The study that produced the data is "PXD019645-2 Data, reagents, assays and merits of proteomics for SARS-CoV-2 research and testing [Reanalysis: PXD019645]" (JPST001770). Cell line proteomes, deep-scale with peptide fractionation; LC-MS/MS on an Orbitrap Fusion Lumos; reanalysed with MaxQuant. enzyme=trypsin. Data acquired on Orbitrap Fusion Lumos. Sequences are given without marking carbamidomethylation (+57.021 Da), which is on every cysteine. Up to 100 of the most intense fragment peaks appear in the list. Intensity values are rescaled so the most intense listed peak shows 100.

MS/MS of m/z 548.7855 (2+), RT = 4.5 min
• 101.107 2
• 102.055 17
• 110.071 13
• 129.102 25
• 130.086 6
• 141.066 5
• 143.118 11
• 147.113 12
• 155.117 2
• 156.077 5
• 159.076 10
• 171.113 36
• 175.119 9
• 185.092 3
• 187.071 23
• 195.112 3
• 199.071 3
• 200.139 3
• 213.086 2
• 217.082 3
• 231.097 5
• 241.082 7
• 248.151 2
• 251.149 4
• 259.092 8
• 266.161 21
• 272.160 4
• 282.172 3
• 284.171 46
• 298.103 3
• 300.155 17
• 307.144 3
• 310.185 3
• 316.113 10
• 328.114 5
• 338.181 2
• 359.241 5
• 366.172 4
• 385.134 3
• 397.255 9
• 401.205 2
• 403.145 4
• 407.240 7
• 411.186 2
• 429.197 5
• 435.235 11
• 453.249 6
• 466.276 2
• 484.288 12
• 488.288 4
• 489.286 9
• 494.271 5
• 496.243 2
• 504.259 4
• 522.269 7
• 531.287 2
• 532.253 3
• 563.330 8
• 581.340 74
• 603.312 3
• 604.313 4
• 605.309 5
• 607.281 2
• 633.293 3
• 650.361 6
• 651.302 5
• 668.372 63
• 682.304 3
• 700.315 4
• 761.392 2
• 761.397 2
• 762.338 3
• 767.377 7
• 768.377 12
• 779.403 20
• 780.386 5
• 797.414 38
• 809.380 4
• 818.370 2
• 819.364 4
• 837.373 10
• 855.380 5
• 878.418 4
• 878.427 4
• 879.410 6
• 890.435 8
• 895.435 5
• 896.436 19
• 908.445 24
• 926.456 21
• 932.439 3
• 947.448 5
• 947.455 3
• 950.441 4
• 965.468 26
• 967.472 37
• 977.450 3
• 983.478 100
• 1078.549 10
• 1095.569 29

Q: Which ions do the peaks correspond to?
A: 147.113 y1 +K | 284.171 y2 +H | 397.255 y3 +L | 484.288 y4 +S | 581.340 y5 +P | 668.372 y6 +S | 797.414 y7 +E | 926.456 y8 +E | 983.478 y9 +G | 171.113 b2 +LG | 300.155 b3 +E | 429.197 b4 +E | 700.315 b7 +SPS | 129.102 y1-H2O | 130.086 y1-NH3 | 266.161 y2-H2O | 466.276 y4-H2O | 563.330 y5-H2O | 282.172 y5-H2O++ | 650.361 y6-H2O | 779.403 y7-H2O | 780.386 y7-NH3 | 908.445 y8-H2O | 965.468 y9-H2O | 411.186 b4-H2O | 682.304 b7-H2O | 932.439 b9-H2O | 143.118 a2 | 272.160 a3 | 401.205 a4 | 159.076 int(GE-CO) | 185.092 int(SP) | 187.071 int(GE) | 199.071 int(ES-H2O) | 217.082 int(ES) | 231.097 int(EE-CO) | 241.082 int(EE-H2O) | 251.149 int(LH) | 259.092 int(EE) | 298.103 int(GEE-H2O) | 316.113 int(GEE) | 338.181 int(SLH) | 403.145 int(GEES) | 435.235 int(PSLH) | 101.107 immonium K | 102.055 immonium E | 110.071 immonium H

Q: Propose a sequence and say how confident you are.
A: LGEESPSLHK
Confidence in the match: 99%

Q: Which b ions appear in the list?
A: b2, b3, b4 and b7.

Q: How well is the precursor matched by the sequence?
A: We calculate m/z 548.7853, so the error is +0.4 ppm.

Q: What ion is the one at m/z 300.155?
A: m/z 300.155, ion b3, the first 3 residues (LGE), charge 1+.

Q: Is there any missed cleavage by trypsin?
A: No.